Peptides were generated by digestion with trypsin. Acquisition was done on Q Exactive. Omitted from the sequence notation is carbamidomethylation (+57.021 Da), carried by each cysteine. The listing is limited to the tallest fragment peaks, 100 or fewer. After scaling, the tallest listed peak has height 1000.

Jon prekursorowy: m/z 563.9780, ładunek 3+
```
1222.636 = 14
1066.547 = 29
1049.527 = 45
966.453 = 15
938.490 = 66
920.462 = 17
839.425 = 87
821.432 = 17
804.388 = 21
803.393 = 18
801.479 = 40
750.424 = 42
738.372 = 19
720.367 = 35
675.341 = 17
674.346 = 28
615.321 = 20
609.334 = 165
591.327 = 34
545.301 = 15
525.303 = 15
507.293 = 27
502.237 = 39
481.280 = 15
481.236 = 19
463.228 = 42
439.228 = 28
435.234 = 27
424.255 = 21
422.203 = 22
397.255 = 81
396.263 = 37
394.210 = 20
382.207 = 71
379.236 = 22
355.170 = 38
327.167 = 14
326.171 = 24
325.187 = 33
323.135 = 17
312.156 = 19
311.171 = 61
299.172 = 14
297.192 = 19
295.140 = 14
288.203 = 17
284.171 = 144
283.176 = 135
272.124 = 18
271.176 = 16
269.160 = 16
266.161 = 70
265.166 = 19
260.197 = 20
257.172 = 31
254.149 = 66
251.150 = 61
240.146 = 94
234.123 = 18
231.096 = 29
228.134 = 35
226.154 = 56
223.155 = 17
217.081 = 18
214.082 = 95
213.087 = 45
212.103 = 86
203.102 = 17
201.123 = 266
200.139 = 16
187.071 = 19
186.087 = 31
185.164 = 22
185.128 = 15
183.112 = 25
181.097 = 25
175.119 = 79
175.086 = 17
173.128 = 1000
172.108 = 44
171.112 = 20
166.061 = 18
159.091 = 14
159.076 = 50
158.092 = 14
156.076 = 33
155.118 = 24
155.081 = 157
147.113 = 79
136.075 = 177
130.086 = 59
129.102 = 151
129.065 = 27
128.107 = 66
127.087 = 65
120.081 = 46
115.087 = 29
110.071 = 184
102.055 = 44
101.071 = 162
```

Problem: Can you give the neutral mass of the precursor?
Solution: 1688.912 Da, which is the difference m/z − 1.00728 multiplied by 3.

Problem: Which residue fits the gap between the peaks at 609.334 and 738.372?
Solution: With a residue mass of 129.043, glutamate (E) matches the gap of 129.038.

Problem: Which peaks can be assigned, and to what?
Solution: 147.113: y1 +K; 284.171: y2 +H; 397.255: y3 +L; 609.334: y5 +PD; 738.372: y6 +E; 839.425: y7 +T; 938.490: y8 +V; 1066.547: y9 +Q; 1222.636: y11 +GV; 201.123: b2 +TV; 525.303: b6; 129.102: y1-H2O; 130.086: y1-NH3; 266.161: y2-H2O; 591.327: y5-H2O; 720.367: y6-H2O; 1049.527: y9-NH3; 183.112: b2-H2O; 507.293: b6-H2O; 173.128: a2; 127.087: internal-GP-CO; 155.081: internal-GP; 171.112: internal-LG; 200.139: internal-VQ-CO; 203.102: internal-TE-CO; 212.103: internal-GPG; 213.087: internal-PD; 223.155: internal-LH-CO; 228.134: internal-VQ; 231.096: internal-TE; 251.150: internal-LH; 254.149: internal-PGV; 311.171: internal-GPGV; 325.187: internal-LGPG; 326.171: internal-PDL; 382.207: internal-PGVQ; 463.228: internal-PDLH; 101.071: immonium Q; 102.055: immonium E; 110.071: immonium H

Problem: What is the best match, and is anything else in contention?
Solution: TVLGPGVQVTEPDLHK
Match probability: 0.99

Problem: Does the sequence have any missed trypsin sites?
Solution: The peptide contains none.

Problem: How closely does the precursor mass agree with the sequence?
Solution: Calculated m/z 563.9772 implies an error of +1.4 ppm.

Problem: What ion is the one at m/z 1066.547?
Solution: What appears at m/z 1066.547 is y9, namely the last 9 residues (QVTEPDLHK), charge 1+.

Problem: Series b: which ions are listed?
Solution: b2 and b6.